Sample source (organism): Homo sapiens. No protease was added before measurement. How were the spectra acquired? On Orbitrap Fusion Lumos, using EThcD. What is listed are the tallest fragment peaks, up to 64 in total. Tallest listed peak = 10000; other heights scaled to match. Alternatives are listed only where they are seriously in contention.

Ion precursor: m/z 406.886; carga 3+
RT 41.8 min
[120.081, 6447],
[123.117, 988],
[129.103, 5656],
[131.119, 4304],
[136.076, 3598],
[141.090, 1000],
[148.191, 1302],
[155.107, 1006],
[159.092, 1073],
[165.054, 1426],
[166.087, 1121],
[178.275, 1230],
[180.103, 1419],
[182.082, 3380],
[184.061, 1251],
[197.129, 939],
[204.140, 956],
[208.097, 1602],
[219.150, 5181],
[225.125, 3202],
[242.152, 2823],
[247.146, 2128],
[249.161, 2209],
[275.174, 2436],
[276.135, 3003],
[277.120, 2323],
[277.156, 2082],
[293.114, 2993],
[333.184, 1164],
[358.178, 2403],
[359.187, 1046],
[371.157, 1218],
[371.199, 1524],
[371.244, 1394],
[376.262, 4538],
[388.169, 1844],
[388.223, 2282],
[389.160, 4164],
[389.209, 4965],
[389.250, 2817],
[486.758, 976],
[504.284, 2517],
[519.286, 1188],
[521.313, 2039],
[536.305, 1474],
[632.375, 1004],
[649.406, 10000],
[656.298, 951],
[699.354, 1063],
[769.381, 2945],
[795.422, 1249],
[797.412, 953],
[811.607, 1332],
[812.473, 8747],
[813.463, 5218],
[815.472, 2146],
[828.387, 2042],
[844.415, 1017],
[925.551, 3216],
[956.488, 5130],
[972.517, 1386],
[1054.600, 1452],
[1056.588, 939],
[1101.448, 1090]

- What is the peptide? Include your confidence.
  FVKEKYLEY
Reliability: firm, 99%
Competing matches: none close

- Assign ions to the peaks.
  imm(F) at 120.081 | imm(Y) at 136.076 | y1 at 182.082 | a2 at 219.150 | b2 at 247.146 | int(YL-CO) at 249.161 | int(YL) at 277.156 | y2-H2O at 293.114 | y7^2 at 486.758 | b4 at 504.284 | b8^2 at 519.286 | c4 at 521.313 | b5 at 632.375 | c5 at 649.406 | z5 at 699.354 | c6 at 812.473 | z6 at 828.387 | y6 at 844.415 | c7 at 925.551 | z7 at 956.488 | y7 at 972.517 | c8 at 1054.600

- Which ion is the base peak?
  The peak at m/z 649.406 is c5: the first 5 residues (FVKEK), charge 1+.

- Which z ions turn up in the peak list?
  z5, z6 and z7.

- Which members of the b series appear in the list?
  b2, b4, b5 and b8.

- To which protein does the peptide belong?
  Melanoma-associated antigen B16 (MAGEB16, A2A368), residues 254 to 262.